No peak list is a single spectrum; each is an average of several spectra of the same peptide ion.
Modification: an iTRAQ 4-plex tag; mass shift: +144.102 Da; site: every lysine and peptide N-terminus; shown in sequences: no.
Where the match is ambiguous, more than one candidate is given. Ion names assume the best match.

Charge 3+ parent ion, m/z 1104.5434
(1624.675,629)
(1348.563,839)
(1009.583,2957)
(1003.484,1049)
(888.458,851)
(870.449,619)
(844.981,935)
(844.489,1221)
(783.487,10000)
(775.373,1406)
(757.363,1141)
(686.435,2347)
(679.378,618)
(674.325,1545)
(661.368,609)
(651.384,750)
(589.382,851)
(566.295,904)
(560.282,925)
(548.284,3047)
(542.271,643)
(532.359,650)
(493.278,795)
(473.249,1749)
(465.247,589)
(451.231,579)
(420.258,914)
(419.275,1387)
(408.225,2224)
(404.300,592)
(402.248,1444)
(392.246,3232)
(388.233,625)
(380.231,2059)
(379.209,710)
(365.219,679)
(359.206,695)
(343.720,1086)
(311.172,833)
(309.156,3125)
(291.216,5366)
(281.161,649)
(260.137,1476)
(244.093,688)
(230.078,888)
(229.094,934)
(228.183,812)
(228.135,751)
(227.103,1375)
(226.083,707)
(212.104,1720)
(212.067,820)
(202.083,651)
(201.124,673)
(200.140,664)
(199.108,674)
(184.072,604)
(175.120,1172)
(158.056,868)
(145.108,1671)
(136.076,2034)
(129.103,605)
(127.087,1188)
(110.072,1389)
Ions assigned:
- y1+ +K, 291.216
- y2+ +Q, 419.275
- y3+ +I, 532.359
- y4+ +G, 589.382
- y5+ +P, 686.435
- y5++, 343.720
- y6+ +P, 783.487
- y6++, 392.246
- y8+ +PE, 1009.583
- y15++, 844.489
- b1+ +D, 260.137
- b2+ +V, 359.206
- b3+ +N, 473.249
- b4+ +S, 560.282
- b5+ +N, 674.325
- b6+ +T, 775.373
- b7+ +L, 888.458
- b8+ +D, 1003.484
- b11+ +DDD, 1348.563
- b13+ +FE, 1624.675
- y2-NH3+, 402.248
- b4-H2O+, 542.271
- b6-H2O+, 757.363
- b7-H2O+, 870.449
- NS-H2O internal, 184.072
- EP-CO internal, 199.108
- NS internal, 202.083
- PN internal, 212.104
- EP internal, 227.103
- PPN internal, 309.156
- PNV internal, 311.172
- PPGI internal, 365.219
- PPNV internal, 408.225
- PPNVG internal, 465.247
- PPGIQ internal, 493.278
- PPNVGT internal, 566.295
- intact tag, 145.108
- y15++ isotope, 844.981
Best hit: DVNSNTLDDDDFEPPNVGTIPEPPGIQK (prob. 99%)
Mods: only the fixed ones
Matched intensity: 71%
Bonds covered: 17 of 27
Residues whose order the peaks leave open: F12-E13, P14-I20, P21-E22

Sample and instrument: The analysed material came from Plasmodium falciparum. The technique used to fragment the peptides was HCD.